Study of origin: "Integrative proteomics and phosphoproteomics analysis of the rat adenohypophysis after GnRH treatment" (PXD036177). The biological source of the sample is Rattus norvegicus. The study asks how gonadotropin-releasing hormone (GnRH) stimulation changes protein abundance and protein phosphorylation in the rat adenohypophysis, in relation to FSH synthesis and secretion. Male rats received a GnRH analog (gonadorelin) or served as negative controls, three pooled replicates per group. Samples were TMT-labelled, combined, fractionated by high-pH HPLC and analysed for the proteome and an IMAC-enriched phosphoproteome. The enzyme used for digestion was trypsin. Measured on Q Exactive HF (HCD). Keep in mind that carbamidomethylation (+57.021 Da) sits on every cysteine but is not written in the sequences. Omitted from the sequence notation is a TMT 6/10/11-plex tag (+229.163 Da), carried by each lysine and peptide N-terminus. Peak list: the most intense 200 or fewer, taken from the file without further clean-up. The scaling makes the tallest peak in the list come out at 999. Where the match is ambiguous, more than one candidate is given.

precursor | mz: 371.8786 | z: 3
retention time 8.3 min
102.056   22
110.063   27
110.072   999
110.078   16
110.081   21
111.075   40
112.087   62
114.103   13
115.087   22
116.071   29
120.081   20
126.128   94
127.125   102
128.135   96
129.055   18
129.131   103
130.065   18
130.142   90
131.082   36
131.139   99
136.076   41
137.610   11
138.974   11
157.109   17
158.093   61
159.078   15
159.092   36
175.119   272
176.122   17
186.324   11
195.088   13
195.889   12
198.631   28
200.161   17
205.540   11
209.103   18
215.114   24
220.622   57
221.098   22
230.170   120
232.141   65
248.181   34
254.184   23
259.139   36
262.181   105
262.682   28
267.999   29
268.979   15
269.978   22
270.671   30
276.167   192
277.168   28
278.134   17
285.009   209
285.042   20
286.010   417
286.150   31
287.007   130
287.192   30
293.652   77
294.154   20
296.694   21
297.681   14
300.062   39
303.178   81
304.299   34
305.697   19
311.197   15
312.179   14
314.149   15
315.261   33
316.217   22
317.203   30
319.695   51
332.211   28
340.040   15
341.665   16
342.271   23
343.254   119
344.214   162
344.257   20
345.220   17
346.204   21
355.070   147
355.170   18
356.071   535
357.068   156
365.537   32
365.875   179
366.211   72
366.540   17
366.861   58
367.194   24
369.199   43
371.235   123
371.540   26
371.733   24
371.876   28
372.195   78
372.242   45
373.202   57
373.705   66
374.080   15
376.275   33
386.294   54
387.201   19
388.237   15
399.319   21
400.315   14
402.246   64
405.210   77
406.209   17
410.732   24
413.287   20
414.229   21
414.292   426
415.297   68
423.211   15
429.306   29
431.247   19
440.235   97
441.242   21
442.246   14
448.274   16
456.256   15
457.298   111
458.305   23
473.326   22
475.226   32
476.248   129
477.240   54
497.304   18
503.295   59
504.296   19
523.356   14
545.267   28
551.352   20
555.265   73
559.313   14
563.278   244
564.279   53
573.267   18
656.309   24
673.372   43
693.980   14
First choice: IAHSAETR
Posterior probability: 99%
Alternatives: none
Monoisotopic mass: 1112.6141 Da
Bonds covered: 7 of 7
Precursor neutral mass: 1112.614 Da
Stretches of unproven order: none
Assigned peaks:
mz,ion
110.072,imm H
414.292,b2+
175.119,y1+
563.278,y5+
276.167,y2+
365.875,p-H2O+++
476.248,y4+
230.170,whole tag
343.254,b1+
129.131,tag reporter
127.125,tag reporter
131.139,tag reporter
128.135,tag reporter
126.128,tag reporter
130.142,tag reporter
405.210,y3+
366.211,p-H2O+++ M+1
415.297,b2+ M+1
112.087,imm R-NH3
158.093,y1-NH3+
386.294,a2+
564.279,y5+ M+1
319.695,b4++
111.075,imm H M+1
131.082,internal SA-CO
259.139,y2-NH3+
315.261,a1+
277.168,y2+ M+1
545.267,y5-H2O+
410.732,b6-H2O++
102.056,imm E
344.257,b1+ M+1
551.352,b3+
387.201,y3-H2O+
209.103,internal AH
157.109,y1-H2O+
176.122,y1+ M+1
341.665,y6-H2O++
159.078,internal SA
523.356,a3+